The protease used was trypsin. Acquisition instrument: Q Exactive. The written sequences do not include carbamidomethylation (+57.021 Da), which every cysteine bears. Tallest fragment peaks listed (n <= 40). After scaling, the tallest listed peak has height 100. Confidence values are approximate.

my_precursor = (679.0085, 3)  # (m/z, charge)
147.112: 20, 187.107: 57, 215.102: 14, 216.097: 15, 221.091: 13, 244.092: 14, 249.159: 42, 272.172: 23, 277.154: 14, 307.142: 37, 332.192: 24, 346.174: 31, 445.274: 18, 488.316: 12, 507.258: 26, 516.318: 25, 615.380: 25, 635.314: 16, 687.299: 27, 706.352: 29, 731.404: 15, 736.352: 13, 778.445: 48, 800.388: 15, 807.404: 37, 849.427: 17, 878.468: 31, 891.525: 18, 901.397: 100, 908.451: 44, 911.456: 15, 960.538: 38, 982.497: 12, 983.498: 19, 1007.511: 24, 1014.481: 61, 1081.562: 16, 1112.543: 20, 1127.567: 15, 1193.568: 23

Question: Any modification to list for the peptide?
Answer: No, there is none to report.

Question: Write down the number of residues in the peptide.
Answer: 18 residues long.

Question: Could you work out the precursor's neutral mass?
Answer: Neutral mass: 2034.004 Da; formula: (m/z − 1.00728) × 3.

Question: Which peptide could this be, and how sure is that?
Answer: {"DVTANREDILTTAQSLCK": "99%"}

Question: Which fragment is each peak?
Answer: y1 = 147.112, a2 = 187.107, b2 = 215.102, internal-QS = 216.097, y2 = 307.142, y4 = 507.258, y5 = 635.314, y6 = 706.352, y7 = 807.404, b8 = 901.397, y8 = 908.451, b9 = 1014.481, b10 = 1127.567

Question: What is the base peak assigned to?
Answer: The signal at m/z 901.397 is annotated b8: the first 8 residues (DVTANRED), charge 1+.

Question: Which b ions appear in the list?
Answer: b2, b8, b9 and b10.

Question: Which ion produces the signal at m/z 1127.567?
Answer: You are looking at b10 at m/z 1127.567, which corresponds to the first 10 residues (DVTANREDIL), charge 1+.

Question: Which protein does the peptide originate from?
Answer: GPAT1_2 (MEDL_51170, A0A8S3TXP2), residues 337 to 354.